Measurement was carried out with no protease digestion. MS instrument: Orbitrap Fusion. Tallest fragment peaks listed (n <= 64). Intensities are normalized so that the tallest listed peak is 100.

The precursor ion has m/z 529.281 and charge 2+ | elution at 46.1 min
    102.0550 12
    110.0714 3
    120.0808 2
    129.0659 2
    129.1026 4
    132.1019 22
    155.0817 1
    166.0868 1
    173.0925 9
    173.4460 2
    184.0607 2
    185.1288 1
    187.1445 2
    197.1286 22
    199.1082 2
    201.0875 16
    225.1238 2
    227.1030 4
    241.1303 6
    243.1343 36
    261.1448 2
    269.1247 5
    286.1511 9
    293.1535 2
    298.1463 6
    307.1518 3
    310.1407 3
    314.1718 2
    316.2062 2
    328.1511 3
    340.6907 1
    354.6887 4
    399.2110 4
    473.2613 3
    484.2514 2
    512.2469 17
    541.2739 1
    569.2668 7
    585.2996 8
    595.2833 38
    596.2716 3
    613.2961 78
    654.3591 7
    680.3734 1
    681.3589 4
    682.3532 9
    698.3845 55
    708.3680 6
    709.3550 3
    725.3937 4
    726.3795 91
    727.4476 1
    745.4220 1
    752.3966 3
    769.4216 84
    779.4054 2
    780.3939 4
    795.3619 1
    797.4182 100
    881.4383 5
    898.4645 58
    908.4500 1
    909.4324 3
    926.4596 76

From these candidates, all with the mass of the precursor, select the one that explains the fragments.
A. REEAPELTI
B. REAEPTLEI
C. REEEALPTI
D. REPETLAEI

Pick D, REPETLAEI. b and y ions matched in the spectrum: 3 for A, 6 for B, 3 for C and 10 for D.

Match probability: 99%
Matched peaks:
132.1019 → y1
261.1448 → y2
286.1511 → b2
512.2469 → b4
613.2961 → b5
307.1518 → b5^2
726.3795 → b6
797.4182 → b7
399.2110 → b7^2
926.4596 → b8
243.1343 → y2-H2O
314.1718 → y3-H2O
269.1247 → b2-NH3
595.2833 → b5-H2O
596.2716 → b5-NH3
298.1463 → b5-H2O^2
708.3680 → b6-H2O
709.3550 → b6-NH3
354.6887 → b6-H2O^2
779.4054 → b7-H2O
780.3939 → b7-NH3
908.4500 → b8-H2O
909.4324 → b8-NH3
484.2514 → a4
585.2996 → a5
698.3845 → a6
769.4216 → a7
898.4645 → a8
173.0925 → AE-CO internal
185.1288 → LA internal
199.1082 → EP-CO internal
201.0875 → AE internal
227.1030 → EP internal
310.1407 → PET-H2O internal
328.1511 → PET internal
102.0550 → immonium E